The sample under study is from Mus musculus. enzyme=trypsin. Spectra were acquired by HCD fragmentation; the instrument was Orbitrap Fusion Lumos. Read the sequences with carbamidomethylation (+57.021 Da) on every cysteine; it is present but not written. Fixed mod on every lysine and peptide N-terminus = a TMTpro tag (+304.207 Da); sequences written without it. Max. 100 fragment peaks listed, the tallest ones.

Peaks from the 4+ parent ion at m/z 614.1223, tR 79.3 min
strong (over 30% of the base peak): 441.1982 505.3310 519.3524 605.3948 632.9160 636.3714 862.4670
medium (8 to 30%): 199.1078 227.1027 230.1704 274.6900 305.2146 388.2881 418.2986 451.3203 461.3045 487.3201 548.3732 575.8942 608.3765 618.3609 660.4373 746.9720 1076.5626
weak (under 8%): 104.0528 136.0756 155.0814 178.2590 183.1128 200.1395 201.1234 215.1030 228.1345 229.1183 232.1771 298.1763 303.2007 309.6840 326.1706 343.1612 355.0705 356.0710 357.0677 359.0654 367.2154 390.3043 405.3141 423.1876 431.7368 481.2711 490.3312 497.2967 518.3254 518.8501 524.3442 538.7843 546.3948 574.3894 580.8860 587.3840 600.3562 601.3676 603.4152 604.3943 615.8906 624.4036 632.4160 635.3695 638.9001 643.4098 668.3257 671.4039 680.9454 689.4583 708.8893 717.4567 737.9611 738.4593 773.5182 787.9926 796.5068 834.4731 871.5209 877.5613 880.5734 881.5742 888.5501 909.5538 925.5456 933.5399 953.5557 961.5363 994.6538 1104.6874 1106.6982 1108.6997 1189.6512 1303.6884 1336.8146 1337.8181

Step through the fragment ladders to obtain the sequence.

Neutral precursor mass: 2452.460 Da, from m/z 614.1223 at charge 4+.

y series (read from the C-terminus; start 19.018, water plus a proton):
y1 451.3203: +432.3025 = K(+304.21)
y2 548.3732: +97.0529 = P
y3 605.3948: +57.0216 = G
Gap from the last y ion to MH+: 1848.07 = an unread stretch

From a start of one proton (1.007), the b ions read from the N-terminal end:
b1 418.2986: +417.2913 = L/I with the terminal +304.21
b2 505.3310: +87.0324 = S
b3 636.3714: +131.0404 = M
b5 862.4670: +226.0956 = perhaps E + P (order unknown)
b6 961.5363: +99.0693 = V
b7 1076.5626: +115.0263 = D
b8 1189.6512: +113.0886 = L/I
b9 1303.6884: +114.0372 = N

Joining the ladders at b 1303.6884 and y 605.3948: 545.39 = perhaps K(+304.21) + L/I (order unknown)

Putting the steps together: LSM<226.0956>VDLN<545.39>GPK. This is not a full sequence. I and L are not distinguished.

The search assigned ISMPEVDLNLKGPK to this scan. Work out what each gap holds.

PE weighs 226.095, for the gap of 226.0956.
LK[TMTpro] weighs 545.386, for the gap of 545.39.
Peptide mass: 2452.455 Da (calculated).

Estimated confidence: 99%
Peak assignments: 636.3714 (b3), 605.3948 (y3), 862.4670 (b5), 519.3524 (y4²⁺), 505.3310 (b2), 441.1982 (int. PEVD), 632.9160 (y6²⁺), 1076.5626 (b7), 548.3732 (y2), 227.1027 (int. PE), 305.2146 (cleaved tag), 451.3203 (y1), 575.8942 (y5²⁺), 418.2986 (b1), 618.3609 (b3-H2O), 746.9720 (y8²⁺), 274.6900 (y2²⁺), 660.4373 (int. NLK), 608.3765 (a3), 199.1078 (int. PE-CO), 487.3201 (b2-H2O), 689.4583 (y7²⁺), 961.5363 (b6), 228.1345 (int. LN), 796.5068 (y9²⁺), 738.4593 (y8-NH3²⁺), 201.1234 (int. EV-CO), 546.3948 (int. LK), 490.3312 (int. KG), 326.1706 (int. PEV), 834.4731 (a5), 390.3043 (a1), 229.1183 (int. EV), 303.2007 (y3²⁺), 624.4036 (y6-NH3²⁺), 104.0528 (immonium M), 215.1030 (int. VD), 343.1612 (int. DLN), 200.1395 (int. LN-CO), 909.5538 (y11²⁺), 717.4567 (int. NLKG), 1189.6512 (b8), 587.3840 (y3-H2O), 668.3257 (int. PEVDLN), 680.9454 (y7-NH3²⁺), 933.5399 (a6), 1303.6884 (b9), 787.9926 (y9-NH3²⁺), 603.4152 (int. LKG), 155.0814 (int. GP), 773.5182 (int. LNLK), 953.5557 (b12²⁺), 737.9611 (y8-H2O²⁺)